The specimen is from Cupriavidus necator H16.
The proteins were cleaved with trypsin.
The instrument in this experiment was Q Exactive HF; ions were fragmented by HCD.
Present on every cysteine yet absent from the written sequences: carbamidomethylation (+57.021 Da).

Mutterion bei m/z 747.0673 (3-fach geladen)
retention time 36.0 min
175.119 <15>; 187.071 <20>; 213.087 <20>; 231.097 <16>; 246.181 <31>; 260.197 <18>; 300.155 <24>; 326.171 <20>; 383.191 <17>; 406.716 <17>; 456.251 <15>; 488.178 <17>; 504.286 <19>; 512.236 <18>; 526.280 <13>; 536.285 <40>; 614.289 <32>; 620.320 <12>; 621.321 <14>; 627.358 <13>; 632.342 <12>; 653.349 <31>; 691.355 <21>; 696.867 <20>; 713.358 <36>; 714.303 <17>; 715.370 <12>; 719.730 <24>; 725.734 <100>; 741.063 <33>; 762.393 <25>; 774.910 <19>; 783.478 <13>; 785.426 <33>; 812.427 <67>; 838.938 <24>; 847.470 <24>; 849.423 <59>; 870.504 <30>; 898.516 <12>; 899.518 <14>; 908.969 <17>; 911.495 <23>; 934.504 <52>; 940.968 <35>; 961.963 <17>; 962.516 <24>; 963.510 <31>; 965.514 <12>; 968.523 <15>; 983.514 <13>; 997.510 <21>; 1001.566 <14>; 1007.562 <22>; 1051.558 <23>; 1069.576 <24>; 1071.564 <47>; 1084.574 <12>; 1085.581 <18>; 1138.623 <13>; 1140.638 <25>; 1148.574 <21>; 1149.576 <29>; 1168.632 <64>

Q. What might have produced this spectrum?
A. RDQVDVVVGTVHSGVQM[+15.9949]GIVK
Match confidence: almost certain

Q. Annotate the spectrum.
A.
m/z 725.734: parent-CH4SO+++
m/z 812.427: b7
m/z 1168.632: b11
m/z 934.504: y9
m/z 1071.564: y10
m/z 536.285: y10++
m/z 713.358: b6
m/z 940.968: b18++
m/z 741.063: parent-H2O+++
m/z 614.289: b5
m/z 246.181: y2
m/z 653.349: b12++
m/z 870.504: y9-CH4SO
m/z 1140.638: a11
m/z 838.938: b16++
m/z 847.470: y8
m/z 1051.558: b10-H2O
m/z 911.495: b8
m/z 1007.562: y10-CH4SO
m/z 997.510: b19++
m/z 696.867: b13++
m/z 774.910: b15++
m/z 504.286: y10-CH4SO++
m/z 406.716: b7++
m/z 968.523: b9
m/z 456.251: b8++
m/z 526.280: b10-H2O++
m/z 783.478: y8-CH4SO
Likely co-fragmented peptide: ETIGEISAAAQVM[+15.9949]R, 2+, precursor 746.38. Ions: y1 175.119, b2 231.097, y5 620.320, y6 691.355, y7 762.393, y8 849.423, y11 1148.574